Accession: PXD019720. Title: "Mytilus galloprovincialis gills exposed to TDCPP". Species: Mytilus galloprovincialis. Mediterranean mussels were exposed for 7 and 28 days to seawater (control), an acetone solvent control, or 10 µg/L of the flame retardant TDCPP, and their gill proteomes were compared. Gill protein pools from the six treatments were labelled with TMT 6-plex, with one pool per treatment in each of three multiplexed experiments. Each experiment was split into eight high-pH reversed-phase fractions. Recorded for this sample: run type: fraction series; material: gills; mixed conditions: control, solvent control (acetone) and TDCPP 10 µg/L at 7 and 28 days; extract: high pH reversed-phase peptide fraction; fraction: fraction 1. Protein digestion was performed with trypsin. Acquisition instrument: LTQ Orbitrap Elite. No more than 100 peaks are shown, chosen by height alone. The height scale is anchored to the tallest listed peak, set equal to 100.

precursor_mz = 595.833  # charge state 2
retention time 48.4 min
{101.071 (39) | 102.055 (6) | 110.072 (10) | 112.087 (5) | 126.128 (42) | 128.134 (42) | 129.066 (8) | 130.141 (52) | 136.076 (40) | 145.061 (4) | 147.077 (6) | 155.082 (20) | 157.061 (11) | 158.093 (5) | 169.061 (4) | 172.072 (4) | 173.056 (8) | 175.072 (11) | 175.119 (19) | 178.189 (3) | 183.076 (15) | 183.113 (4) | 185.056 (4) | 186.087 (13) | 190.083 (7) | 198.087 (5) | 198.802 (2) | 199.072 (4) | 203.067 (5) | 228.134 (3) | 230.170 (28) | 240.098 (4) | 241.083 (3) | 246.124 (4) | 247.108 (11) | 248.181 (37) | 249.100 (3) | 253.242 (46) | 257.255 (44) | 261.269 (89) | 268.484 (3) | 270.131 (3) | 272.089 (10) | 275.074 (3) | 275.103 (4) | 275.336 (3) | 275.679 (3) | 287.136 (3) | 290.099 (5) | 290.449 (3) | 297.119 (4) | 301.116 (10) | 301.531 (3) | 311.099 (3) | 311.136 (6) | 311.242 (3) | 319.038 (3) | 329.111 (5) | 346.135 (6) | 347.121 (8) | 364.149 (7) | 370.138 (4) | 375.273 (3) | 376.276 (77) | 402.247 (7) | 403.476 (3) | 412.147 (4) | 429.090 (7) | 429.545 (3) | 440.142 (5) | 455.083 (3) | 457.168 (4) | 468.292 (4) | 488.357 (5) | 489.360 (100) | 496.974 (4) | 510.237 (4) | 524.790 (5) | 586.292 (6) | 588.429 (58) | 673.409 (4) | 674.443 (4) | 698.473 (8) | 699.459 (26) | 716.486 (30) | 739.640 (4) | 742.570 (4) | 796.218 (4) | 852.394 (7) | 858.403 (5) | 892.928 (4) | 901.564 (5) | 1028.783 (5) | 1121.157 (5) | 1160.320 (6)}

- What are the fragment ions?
  y(1) at 376.276; y(2) at 489.360; y(3) at 588.429; y(4) at 716.486; y(6) at 901.564; b(2) at 175.072; b(3) at 290.099; b(4) at 347.121; y(4)-H2O at 698.473; y(4)-NH3 at 699.459; b(2)-H2O at 157.061; b(3)-H2O at 272.089; b(4)-H2O at 329.111; b(5)-H2O at 457.168; a(2) at 147.077; internal DGQ at 301.116; imm. Q at 101.071; intact tag at 230.170; tag reporter at 126.128; tag reporter at 128.134; tag reporter at 130.141

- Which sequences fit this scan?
  SSDGQQVLK(tmt) (99%)

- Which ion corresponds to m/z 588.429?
  That's y(3) at m/z 588.429, in other words the last 3 residues (VLK), charge 1+.